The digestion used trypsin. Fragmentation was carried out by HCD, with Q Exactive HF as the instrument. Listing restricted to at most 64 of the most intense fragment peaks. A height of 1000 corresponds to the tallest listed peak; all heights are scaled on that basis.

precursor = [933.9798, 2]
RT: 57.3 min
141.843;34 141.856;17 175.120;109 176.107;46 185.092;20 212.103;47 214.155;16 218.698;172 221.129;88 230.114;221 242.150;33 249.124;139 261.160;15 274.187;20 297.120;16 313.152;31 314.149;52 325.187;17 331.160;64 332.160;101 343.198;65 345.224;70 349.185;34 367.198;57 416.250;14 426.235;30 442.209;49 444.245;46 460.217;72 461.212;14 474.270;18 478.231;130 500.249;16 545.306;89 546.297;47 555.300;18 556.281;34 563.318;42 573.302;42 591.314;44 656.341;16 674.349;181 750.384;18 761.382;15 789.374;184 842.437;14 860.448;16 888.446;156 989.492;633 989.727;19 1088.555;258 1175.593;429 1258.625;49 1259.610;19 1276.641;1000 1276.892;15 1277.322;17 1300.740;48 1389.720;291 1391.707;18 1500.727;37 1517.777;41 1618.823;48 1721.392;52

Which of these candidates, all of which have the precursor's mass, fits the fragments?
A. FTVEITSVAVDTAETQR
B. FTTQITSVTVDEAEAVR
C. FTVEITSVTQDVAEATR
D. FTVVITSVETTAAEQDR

Answer B: FTTQITSVTVDEAEAVR.

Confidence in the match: very high, 99%
Assignments: 1276.641 (y12); 989.492 (y9); 1175.593 (y11); 1389.720 (y13); 1088.555 (y10); 230.114 (int(TQ)); 789.374 (y7); 674.349 (y6); 888.446 (y8); 249.124 (b2); 478.231 (b4); 175.120 (y1); 332.160 (b3-H2O); 545.306 (y5); 221.129 (a2); 460.217 (b4-H2O); 345.224 (y3); 343.198 (int(TQI)); 331.160 (int(TTQ)); 1258.625 (y12-H2O); 1618.823 (y15); 212.103 (int(TQ-H2O)); 444.245 (int(TTQI)); 591.314 (b5); 563.318 (a5); 573.302 (b5-H2O); 1517.777 (y14); 242.150 (int(QI)); 313.152 (int(TTQ-H2O)); 274.187 (y2); 1259.610 (y12-NH3); 750.384 (y14-H2O^2); 474.270 (y4); 325.187 (int(TQI-H2O)); 656.341 (y6-H2O); 214.155 (int(QI-CO)); 860.448 (y16^2); 761.382 (b7-H2O)